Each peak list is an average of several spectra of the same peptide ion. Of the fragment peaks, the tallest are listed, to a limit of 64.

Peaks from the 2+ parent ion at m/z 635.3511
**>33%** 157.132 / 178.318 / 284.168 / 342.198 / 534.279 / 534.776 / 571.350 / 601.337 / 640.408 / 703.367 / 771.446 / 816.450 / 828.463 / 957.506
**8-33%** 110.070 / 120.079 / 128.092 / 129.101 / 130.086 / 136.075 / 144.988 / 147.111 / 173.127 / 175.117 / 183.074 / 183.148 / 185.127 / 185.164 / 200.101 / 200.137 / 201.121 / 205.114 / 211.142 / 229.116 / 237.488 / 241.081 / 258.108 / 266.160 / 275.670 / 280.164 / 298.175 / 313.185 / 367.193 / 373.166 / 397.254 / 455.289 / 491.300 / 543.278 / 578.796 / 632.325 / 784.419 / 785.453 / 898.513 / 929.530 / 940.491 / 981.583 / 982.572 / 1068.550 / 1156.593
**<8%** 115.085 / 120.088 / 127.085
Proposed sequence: LAQEGGIGFIHK
Confidence in the match: confident, 99%
Modifications: none | Molecular formula: C58H92N16O16 | Explained intensity: 49% | Cleavages seen: 9 of 11 | Source protein: Inosine-5'-monophosphate dehydrogenase (guaB, P0ADG7) | Residues: 61-72
Interpreted peaks:
147.111: y1
284.168: y2
397.254: y3
601.337: y5
771.446: y7
828.463: y8
957.506: y9
543.278: y10 2+
1156.593: y11
578.796: y11 2+
185.127: b2
313.185: b3
129.101: y1-H2O
130.086: y1-NH3
266.160: y2-H2O
940.491: y9-NH3
1068.550: y10-NH3
534.279: y10-H2O 2+
534.776: y10-NH3 2+
157.132: a2
200.101: int. AQ
258.108: int. QE
110.070: imm H
120.079: imm F

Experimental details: Biological source: Escherichia coli. Method used for fragmentation: HCD.